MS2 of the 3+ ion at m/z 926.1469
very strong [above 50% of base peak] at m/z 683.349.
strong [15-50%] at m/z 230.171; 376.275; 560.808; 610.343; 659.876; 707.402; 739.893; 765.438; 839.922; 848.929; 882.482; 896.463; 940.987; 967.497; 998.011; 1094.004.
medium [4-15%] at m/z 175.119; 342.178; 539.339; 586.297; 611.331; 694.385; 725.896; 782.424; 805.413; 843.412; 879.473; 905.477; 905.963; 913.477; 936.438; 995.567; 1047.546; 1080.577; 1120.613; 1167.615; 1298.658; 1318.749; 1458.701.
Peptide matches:
* (+229.16)-K(+229.16)EMSADVVC(+57.02)MSLANVPPGEQR 99%
Calculated mass: 2775.4123 Da | Intensity explained: 72% | Order taken from the database: K1-D6, P17-Q20
Peak annotations: 175.119: y1, 586.297: y5, 683.349: y6, 342.178: y6++, 782.424: y7, 896.463: y8, 967.497: y9, 1080.577: y10, 1167.615: y11, 1298.658: y12, 1120.613: b6, 560.808: b6++, 610.343: b7++, 1318.749: b8, 659.876: b8++, 739.893: b9++, 805.413: b10++, 848.929: b11++, 905.477: b12++, 940.987: b13++, 998.011: b14++, 1047.546: b15++, 839.922: b11-H2O++, 230.171: cleaved tag

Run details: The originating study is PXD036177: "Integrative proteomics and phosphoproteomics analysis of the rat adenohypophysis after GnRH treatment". The biological source of the sample is Rattus norvegicus. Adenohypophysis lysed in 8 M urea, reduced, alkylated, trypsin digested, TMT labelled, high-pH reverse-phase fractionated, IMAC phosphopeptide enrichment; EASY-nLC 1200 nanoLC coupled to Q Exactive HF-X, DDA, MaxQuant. Experimental condition: material: adenohypophysis; multiplexed conditions: negative control and GnRH (gonadorelin) treated. Protease for the digest: trypsin. Fragment ions were generated by HCD.